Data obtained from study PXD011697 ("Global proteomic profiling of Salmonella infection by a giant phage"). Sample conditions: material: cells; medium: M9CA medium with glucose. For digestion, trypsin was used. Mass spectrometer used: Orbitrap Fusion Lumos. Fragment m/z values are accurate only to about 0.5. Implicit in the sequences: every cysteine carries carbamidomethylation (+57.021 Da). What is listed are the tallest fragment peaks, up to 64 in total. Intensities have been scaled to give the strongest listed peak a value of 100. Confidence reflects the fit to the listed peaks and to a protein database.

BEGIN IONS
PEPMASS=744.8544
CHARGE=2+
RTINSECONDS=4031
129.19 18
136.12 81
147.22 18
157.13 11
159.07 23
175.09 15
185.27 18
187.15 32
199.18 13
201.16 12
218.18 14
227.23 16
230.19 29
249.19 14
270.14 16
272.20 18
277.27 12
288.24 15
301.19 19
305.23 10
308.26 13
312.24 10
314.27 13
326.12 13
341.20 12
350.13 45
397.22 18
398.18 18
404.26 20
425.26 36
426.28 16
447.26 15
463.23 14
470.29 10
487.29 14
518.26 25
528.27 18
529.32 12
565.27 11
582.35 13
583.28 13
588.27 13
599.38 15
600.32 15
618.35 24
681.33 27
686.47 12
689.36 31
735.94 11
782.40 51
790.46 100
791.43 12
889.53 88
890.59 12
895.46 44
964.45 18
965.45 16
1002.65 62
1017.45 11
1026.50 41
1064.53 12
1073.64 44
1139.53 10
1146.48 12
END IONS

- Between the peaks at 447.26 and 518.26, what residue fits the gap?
  It works out to 71.00, which fits alanine (A) (residue mass 71.04).

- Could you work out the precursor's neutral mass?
  1487.694 Da, the result of (m/z minus 1.00728) times 2.

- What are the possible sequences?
  GEYLMLTYANDAK
Posterior probability: 99%

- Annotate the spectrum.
  y1-H2O: 129.19
immonium Y: 136.12
y1: 147.22
a2: 159.07
b2: 187.15
y2-NH3: 201.16
y2: 218.18
y6²⁺: 341.20
b3: 350.13
y4: 447.26
b4: 463.23
y5: 518.26
y6: 681.33
b6-H2O: 689.36
parent-H2O²⁺: 735.94
y7: 782.40
b7-H2O: 790.46
b7-H2O isotope: 791.43
y8: 895.46
y9: 1026.50
y10 or b10-NH3: 1139.53